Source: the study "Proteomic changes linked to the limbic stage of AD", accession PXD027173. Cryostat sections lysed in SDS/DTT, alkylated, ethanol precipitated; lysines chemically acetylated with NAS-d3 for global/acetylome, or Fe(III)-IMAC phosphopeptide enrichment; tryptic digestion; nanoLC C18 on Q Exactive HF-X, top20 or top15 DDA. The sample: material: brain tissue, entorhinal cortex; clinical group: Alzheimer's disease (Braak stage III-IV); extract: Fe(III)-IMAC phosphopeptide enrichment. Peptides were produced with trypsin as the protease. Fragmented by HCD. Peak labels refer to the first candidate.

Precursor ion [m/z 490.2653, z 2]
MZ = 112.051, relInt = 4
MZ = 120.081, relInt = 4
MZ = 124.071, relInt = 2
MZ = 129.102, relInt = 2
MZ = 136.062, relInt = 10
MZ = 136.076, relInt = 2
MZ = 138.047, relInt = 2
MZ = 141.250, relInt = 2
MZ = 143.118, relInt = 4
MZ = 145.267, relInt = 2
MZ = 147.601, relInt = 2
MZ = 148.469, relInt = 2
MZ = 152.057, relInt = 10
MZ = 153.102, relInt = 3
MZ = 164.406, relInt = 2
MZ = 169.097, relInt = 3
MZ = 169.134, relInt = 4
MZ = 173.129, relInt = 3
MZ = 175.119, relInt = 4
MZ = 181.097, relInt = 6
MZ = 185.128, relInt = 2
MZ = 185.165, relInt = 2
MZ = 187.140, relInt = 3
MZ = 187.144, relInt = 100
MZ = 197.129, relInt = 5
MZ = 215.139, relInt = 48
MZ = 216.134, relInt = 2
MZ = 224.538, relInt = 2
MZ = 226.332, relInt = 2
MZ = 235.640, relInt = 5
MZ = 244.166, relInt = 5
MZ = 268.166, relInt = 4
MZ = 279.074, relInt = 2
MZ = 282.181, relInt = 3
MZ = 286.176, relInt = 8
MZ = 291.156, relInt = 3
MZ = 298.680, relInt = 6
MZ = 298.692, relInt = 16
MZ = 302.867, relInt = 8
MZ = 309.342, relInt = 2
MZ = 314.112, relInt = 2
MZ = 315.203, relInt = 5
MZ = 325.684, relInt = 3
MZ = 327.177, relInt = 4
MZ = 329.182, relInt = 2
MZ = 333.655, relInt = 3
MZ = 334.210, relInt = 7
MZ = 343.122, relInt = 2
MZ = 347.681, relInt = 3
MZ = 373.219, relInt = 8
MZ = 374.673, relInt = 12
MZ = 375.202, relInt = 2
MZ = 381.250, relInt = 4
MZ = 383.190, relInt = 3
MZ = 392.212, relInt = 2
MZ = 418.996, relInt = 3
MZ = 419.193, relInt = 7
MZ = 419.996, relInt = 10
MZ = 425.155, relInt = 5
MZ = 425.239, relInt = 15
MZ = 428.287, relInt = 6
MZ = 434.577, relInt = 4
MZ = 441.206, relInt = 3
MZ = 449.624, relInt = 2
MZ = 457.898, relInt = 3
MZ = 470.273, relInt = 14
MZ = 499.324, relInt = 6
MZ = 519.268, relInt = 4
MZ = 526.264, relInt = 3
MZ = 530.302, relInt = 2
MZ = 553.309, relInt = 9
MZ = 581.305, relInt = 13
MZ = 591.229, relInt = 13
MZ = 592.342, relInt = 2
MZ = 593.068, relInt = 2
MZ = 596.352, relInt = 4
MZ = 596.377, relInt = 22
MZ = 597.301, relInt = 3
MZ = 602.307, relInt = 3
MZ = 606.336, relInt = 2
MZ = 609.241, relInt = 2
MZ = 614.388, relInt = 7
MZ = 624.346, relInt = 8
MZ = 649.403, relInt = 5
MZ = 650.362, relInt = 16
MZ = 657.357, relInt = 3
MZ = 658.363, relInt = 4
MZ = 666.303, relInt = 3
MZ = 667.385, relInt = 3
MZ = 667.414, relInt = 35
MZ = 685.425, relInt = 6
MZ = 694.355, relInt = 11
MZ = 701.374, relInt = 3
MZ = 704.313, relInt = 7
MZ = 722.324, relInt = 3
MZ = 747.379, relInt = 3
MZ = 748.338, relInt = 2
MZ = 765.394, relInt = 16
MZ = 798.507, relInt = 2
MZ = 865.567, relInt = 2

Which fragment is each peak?
314.11 -> y2, 526.26 -> y4, 597.30 -> y5, 694.36 -> y6, 347.68 -> y6++, 765.39 -> y7, 215.14 -> b2, 286.18 -> b3, 129.10 -> y1-H2O, 216.13 -> y2-H3PO4, 315.20 -> y3-H3PO4, 428.29 -> y4-H3PO4, 499.32 -> y5-H3PO4, 596.38 -> y6-H3PO4, 298.69 -> y6-H3PO4++, 667.41 -> y7-H3PO4, 747.38 -> y7-H2O, 334.21 -> y7-H3PO4++, 197.13 -> b2-H2O, 268.17 -> b3-H2O, 187.14 -> a2, 169.10 -> int AP, 185.13 -> int IA, 282.18 -> int IAP, 381.25 -> int PALV

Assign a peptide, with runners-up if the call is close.
TIAPALVS(+79.97)K
Posterior probability: 99%

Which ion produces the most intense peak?
m/z 187.144 is identified as a2, representing the first 2 residues (TI), charge 1+, minus CO.

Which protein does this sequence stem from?
Alpha-enolase (ENO1, P06733), residues 72 to 80.